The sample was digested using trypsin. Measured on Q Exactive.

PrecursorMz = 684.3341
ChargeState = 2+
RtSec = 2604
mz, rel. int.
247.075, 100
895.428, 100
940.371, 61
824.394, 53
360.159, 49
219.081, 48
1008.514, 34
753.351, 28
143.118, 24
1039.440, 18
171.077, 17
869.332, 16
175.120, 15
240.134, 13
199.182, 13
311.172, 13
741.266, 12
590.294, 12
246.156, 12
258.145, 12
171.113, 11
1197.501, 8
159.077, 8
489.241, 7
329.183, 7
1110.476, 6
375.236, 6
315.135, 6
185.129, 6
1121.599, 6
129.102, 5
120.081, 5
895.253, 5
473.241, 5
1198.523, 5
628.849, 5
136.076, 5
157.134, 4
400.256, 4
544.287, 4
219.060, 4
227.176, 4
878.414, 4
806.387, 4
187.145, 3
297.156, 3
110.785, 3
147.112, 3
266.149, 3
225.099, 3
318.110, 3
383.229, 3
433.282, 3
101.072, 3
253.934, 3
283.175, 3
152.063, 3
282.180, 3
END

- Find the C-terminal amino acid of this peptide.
  Arginine (R).

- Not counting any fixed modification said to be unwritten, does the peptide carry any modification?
  The answer is no.

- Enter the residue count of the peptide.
  Its length is 12 residues.

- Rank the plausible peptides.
  DMLIAAYTNEAR (confidence 99%)

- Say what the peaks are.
    247.08 b2
  895.43 y8
  824.39 y7
  360.16 b3
  219.08 a2
  1008.51 y9
  753.35 y6
  175.12 y1
  199.18 LI-CO internal
  590.29 y5
  246.16 y2
  489.24 y4
  185.13 IA internal
  1121.60 y10
  473.24 b4
  136.08 imm Y
  157.13 IA-CO internal
  544.29 b5
  227.18 LI internal
  806.39 y7-H2O